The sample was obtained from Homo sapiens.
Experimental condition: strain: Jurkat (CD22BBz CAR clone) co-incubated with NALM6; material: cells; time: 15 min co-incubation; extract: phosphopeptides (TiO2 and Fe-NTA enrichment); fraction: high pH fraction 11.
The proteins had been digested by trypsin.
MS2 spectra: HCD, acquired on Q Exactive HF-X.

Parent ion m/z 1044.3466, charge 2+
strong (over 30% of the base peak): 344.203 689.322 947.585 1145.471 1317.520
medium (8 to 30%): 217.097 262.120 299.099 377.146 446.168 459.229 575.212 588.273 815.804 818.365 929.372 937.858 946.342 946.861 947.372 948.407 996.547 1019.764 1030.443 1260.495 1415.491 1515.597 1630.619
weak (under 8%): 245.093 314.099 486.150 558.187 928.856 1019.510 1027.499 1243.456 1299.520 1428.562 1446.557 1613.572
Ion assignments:
344.20  y2
459.23  y3
588.27  y4
689.32  y5
818.37  y6
1243.46  y9
1415.49  y11
262.12  b2
377.15  b3
1030.44  y8-H3PO4
1145.47  y9-H3PO4
1260.50  y10-H3PO4
1317.52  y11-H3PO4
1446.56  y12-H3PO4
1613.57  y13-H3PO4
245.09  b2-NH3
446.17  b4-H3PO4
575.21  b5-H3PO4
Rank 1: FNDS[+79.9663]EGDDT[+79.9663]EETEDYR[+6.0201], probability 0.99
Modified residues: phosphorylation on S4, phosphorylation on T9 and a heavy SILAC label on R16; Chemical formula: C71[13C]6H110N20O44P2; Calculated mass: 2086.6661 Da; Backbone bonds with an ion: 9 of 15; Taxon: Homo sapiens; Order not fixed by the main ion series: F1-N2, S4-E5, G6-D7, D8-E10, Y15-R16